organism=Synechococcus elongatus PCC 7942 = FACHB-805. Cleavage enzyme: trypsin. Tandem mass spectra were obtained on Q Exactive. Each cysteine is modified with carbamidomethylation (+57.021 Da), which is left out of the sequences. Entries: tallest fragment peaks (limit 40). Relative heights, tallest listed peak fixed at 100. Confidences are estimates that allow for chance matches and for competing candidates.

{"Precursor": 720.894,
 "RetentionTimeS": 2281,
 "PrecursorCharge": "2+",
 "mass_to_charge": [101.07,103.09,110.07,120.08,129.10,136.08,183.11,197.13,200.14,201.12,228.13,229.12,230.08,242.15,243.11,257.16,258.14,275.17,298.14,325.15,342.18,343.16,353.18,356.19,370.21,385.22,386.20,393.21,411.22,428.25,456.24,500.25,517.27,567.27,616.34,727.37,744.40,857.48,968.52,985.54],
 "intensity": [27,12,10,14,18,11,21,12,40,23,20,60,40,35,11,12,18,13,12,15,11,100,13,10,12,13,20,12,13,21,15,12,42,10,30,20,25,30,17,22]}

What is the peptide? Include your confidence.
1. IDNIQIQVNQQK (confident)

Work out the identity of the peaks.
| m/z | ion |
|---|---|
| 343.16 | b(3) |
| 229.12 | b(2) |
| 517.27 | y(4) |
| 230.08 | DN internal |
| 200.14 | NI-CO internal |
| 242.15 | IQ internal |
| 616.34 | y(5) |
| 857.48 | y(7) |
| 101.07 | imm Q |
| 744.40 | y(6) |
| 201.12 | a(2) |
| 985.54 | y(8) |
| 428.25 | a(4) |
| 727.37 | y(6)-NH3 |
| 228.13 | NI internal |
| 386.20 | y(3)-NH3 |
| 129.10 | y(1)-H2O |
| 258.14 | y(2)-NH3 |
| 968.52 | y(8)-NH3 |
| 325.15 | b(3)-H2O |
| 456.24 | b(4) |
| 275.17 | y(2) |
| 385.22 | y(3)-H2O |
| 500.25 | y(4)-NH3 |
| 257.16 | y(2)-H2O |
| 370.21 | QIQ internal |
| 243.11 | NQ internal |
| 342.18 | QVN internal |
| 567.27 | b(5)-NH3 |
| 356.19 | NIQ internal |